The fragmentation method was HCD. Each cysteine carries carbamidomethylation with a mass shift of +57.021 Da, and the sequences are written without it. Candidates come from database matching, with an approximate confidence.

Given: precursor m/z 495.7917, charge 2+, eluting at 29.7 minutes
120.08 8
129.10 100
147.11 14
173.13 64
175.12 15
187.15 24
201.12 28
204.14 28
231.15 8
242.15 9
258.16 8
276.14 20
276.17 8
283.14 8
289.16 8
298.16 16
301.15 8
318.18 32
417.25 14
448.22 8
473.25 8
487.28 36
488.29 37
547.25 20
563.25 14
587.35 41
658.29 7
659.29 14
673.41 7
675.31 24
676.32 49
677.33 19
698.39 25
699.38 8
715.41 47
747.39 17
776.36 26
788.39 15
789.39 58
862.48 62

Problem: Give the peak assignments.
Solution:
- 120.08: Imm-F
- 129.10: y1-H2O
- 147.11: y1
- 204.14: y2
- 258.16: b2-H2O
- 276.17: b2
- 301.15: y3-NH3
- 318.18: y3
- 417.25: y4
- 487.28: precursor-NH3^2
- 488.29: y5
- 587.35: y6
- 673.41: b6
- 698.39: y7-NH3
- 715.41: y7
- 862.48: y8

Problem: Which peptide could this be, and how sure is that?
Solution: KFQVAVNGK
Assignment confidence: 0.99

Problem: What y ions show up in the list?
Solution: y1, y2, y3, y4, y5, y6, y7 and y8.